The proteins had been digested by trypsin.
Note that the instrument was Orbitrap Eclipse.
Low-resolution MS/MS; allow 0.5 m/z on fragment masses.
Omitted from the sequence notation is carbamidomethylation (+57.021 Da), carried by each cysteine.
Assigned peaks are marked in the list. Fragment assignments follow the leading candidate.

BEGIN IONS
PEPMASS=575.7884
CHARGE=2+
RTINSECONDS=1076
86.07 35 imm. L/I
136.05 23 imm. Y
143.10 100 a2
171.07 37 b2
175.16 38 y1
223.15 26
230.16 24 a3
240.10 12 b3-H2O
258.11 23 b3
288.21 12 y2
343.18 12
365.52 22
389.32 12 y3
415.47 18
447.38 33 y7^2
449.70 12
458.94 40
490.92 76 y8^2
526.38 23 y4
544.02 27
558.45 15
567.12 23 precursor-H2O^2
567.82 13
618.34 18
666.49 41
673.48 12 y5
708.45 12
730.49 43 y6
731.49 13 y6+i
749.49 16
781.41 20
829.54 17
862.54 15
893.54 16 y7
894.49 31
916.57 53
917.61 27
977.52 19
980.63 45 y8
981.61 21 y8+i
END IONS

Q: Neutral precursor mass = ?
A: M = (m/z − 1.00728) × 2 = 1149.562 Da.

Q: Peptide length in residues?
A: Peptide length = 10 residues.

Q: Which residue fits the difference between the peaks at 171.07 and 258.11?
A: The residue mass of serine (S) is 87.03, which matches the gap of 87.04.

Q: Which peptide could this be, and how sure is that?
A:
#1 GISYGM[+15.9949]HTIR | near certain, 99%

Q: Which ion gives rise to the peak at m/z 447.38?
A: The peak at m/z 447.38 is the ion y7^2, which here means the last 7 residues (YGMHTIR), charge 2+.

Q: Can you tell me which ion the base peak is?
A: mz=143.10; ion=a2; description=the first 2 residues (GI), charge 1+, minus CO